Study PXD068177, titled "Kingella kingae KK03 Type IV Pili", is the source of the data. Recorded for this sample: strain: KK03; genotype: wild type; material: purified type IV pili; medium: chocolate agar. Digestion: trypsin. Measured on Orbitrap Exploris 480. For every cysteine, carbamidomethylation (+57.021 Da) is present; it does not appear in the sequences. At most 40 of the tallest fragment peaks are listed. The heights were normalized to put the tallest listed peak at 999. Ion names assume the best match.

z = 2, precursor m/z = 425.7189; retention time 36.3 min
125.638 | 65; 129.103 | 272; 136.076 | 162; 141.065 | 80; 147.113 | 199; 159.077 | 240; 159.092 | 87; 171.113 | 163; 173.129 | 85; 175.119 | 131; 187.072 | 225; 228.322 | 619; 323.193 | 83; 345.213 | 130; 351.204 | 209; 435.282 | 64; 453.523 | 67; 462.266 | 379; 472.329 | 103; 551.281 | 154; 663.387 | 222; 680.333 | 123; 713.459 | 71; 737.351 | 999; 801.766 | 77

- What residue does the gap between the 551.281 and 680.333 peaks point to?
  The spacing comes out at 129.052. That corresponds to glutamate (E), residue mass 129.043.

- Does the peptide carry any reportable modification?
  Negative.

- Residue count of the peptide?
  Length: 8 residues.

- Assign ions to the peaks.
  y1-H2O: 129.103
y1: 147.113
b2: 171.113
y3: 351.204
y5: 551.281
y6: 680.333
y7: 737.351

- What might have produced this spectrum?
  1) IGEAEGFK (firm, 99%)

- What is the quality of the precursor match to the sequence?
  Calc. m/z 425.7189, error 0.0 ppm.

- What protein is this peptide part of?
  ABC transporter arginine-binding protein (artI_2, A0AAX2J1X4), residues 99 to 106.

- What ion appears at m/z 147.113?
  The peak at m/z 147.113 comes from y1, that is, the last residue (K), charge 1+.

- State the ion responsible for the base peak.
  m/z 737.351 is labelled y7, which refers to the last 7 residues (GEAEGFK), charge 1+.